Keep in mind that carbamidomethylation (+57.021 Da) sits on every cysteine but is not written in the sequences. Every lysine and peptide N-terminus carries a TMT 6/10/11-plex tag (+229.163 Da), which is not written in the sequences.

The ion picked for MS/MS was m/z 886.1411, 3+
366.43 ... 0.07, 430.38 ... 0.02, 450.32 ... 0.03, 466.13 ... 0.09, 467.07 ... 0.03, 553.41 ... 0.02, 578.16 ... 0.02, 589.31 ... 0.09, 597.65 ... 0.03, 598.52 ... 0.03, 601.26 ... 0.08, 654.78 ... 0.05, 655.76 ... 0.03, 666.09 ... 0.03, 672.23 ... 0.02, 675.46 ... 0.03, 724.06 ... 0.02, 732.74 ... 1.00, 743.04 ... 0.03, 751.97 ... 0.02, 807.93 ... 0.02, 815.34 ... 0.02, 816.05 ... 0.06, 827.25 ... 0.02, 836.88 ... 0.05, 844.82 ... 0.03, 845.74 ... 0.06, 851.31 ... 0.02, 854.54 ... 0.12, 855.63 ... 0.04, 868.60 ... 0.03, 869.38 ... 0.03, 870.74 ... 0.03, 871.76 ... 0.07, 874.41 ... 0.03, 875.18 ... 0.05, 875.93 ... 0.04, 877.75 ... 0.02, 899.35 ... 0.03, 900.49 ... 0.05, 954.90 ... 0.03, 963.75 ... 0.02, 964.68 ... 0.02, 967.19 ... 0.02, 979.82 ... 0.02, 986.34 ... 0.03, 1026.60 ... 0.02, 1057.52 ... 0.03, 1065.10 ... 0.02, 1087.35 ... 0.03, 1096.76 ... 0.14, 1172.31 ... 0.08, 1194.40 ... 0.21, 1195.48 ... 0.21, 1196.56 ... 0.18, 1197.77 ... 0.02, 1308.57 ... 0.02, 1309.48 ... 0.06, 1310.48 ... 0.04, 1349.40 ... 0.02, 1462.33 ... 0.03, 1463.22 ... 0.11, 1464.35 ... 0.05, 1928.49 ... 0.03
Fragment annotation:
* 450.32 = y9^2
* 466.13 = y4
* 467.07 = y4 M+1
* 654.78 = y14^2
* 751.97 = b16^2
* 816.05 = y18^2
* 854.54 = a8
* 899.35 = y9
* 986.34 = y10
* 1057.52 = y11
* 1194.40 = b12
* 1308.57 = y14
Putative peptide: ISPSGPGGSGPAPGPGPASPAPPAPPPR (90%)
Elemental formula: C116[13C]4H187N32[15N]O35; Calculated monoisotopic mass: 2655.3972 Da; Error: +1.6 ppm; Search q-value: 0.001; Order not shown by the fragments: I1-G10, P11-A12, P13-G14, P15-G16, P20-A24, P25-R28

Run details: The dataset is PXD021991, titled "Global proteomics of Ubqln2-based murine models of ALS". Species listed for the study: Homo sapiens and Mus musculus. Digestion was done with trypsin. MS2 fragmentation method: CID. Fragment masses are of low resolution, good to about 0.5 m/z.